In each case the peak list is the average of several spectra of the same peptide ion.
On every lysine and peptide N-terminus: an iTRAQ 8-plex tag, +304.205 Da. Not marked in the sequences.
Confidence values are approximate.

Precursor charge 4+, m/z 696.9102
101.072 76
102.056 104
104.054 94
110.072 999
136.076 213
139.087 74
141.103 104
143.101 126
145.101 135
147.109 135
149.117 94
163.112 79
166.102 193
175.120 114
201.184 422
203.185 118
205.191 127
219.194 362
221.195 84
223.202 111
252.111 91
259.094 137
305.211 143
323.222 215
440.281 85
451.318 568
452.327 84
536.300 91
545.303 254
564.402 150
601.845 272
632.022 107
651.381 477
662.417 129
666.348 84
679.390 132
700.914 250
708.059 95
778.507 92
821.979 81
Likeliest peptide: LRDQGNTIVVIEHNLDVIK
Confidence: very high, 99%
Next best: none in contention
Theoretical neutral mass: 2783.6119 Da | Protein match: UvrABC system protein A (uvrA, P0A698) | Protein positions: 878-896 | Residues the ladder does not order: L1-T7, I11-E12, H13-N14
Identified fragments: Imm-H (110.07) | y(1) (451.32) | b(9)²⁺ (651.38) | b(8)²⁺ (601.85) | b(7)²⁺ (545.30) | b(10)²⁺ (700.91) | y(2) (564.40) | tag ion (305.21) | b(14)³⁺ (632.02) | Imm-E (102.06) | b(16)³⁺ (708.06) | y(4) (778.51) | int(HN) (252.11) | b(7)-H2O²⁺ (536.30) | y(1)+i (452.33) | b(12)²⁺ (821.98) | Imm-Q (101.07)

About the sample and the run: The sample was taken from Escherichia coli. Ions fragmented via HCD.